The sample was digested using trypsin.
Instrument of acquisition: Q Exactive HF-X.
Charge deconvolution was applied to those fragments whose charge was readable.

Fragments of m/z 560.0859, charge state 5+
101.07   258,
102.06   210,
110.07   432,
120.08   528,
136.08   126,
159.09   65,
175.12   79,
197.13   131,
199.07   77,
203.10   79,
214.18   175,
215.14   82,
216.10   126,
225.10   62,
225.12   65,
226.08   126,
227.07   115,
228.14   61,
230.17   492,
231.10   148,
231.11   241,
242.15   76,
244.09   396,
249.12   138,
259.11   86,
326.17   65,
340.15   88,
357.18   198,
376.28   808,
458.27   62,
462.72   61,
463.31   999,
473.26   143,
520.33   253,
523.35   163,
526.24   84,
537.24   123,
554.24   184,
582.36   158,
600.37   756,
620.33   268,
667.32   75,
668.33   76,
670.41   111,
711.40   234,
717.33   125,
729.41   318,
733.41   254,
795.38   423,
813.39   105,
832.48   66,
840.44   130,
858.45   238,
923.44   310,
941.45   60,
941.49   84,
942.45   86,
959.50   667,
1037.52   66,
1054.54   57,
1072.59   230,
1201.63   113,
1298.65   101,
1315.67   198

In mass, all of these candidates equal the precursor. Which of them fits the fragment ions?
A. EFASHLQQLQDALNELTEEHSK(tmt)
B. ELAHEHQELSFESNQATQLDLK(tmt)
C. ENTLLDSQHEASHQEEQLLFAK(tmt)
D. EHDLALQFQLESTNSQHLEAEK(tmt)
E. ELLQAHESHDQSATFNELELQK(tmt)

A
The matched b and y ions number 12 for A, 2 for B, 2 for C, 1 for D and 2 for E.

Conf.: 0.99
Matched peaks:
immonium Q: 101.07
a(1): 102.06
immonium H: 110.07
immonium F: 120.08
internal LT-18: 197.13
internal TE-28: 203.10
internal LT: 215.14
internal QD-28: 216.10
internal SH: 225.10
internal LN: 228.14
whole tag: 230.17
internal TE: 231.10
internal LQ: 242.15
internal QD: 244.09
a(2): 249.12
b(2)-18: 259.11
internal LQD: 357.18
y(1): 376.28
y(2): 463.31
b(5)-18: 554.24
y(3)-18: 582.36
y(3): 600.37
b(6)-18: 667.32
y(4)-18: 711.40
y(4): 729.41
b(7)-18: 795.38
b(7): 813.39
y(5)-18: 840.44
y(5): 858.45
b(8)-18: 923.44
b(8): 941.45
y(6)-18: 941.49
y(6): 959.50
b(9): 1054.54
y(7): 1072.59
y(8): 1201.63
y(9)-17: 1298.65
y(9): 1315.67